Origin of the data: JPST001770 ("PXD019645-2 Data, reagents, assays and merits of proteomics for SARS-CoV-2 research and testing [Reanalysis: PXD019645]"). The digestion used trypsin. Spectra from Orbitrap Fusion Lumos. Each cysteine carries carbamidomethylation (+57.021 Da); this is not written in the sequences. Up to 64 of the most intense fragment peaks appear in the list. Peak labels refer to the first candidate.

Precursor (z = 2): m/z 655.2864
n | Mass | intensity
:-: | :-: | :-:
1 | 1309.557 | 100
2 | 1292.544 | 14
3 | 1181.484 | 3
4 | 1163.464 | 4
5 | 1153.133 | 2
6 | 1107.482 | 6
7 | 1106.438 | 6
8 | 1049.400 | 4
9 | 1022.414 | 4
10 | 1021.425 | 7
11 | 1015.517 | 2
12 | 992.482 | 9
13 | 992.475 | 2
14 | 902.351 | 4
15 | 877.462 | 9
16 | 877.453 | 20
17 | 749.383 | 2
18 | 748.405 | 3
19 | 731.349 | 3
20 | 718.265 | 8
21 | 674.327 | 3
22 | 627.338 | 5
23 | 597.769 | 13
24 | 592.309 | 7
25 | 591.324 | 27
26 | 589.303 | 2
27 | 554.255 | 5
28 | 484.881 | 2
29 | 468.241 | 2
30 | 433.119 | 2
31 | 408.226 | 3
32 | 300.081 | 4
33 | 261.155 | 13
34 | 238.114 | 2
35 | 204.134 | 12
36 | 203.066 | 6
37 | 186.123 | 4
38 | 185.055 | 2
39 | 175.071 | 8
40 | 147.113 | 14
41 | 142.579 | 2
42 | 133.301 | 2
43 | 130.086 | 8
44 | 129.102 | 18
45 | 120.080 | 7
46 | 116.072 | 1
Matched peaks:
| m/z | ion |
|---|---|
| 147.11 | y1 |
| 204.13 | y2 |
| 261.16 | y3 |
| 408.23 | y4 |
| 592.31 | y6 |
| 748.41 | y7 |
| 877.45 | y8 |
| 992.48 | y9 |
| 554.26 | y10 2+ |
| 597.77 | y11 2+ |
| 203.07 | b2 |
| 433.12 | b4 |
| 718.27 | b6 |
| 902.35 | b8 |
| 1106.44 | b10 |
| 1163.46 | b11 |
| 129.10 | y1-H2O |
| 130.09 | y1-NH3 |
| 186.12 | y2-H2O |
| 185.06 | b2-H2O |
| 300.08 | b3-H2O |
| 175.07 | a2 |
| 1309.56 | precursor |
| 120.08 | Imm-F |
Call: DSDDERPSFGGK
How sure: firm, 99%
PTMs: none | Molecular formula: C53H80N16O23 | Error: +0.0 ppm | Cleavages seen: 10 of 11 | Neutral mass: 1308.558 Da | Residues whose order the peaks leave open: P7-S8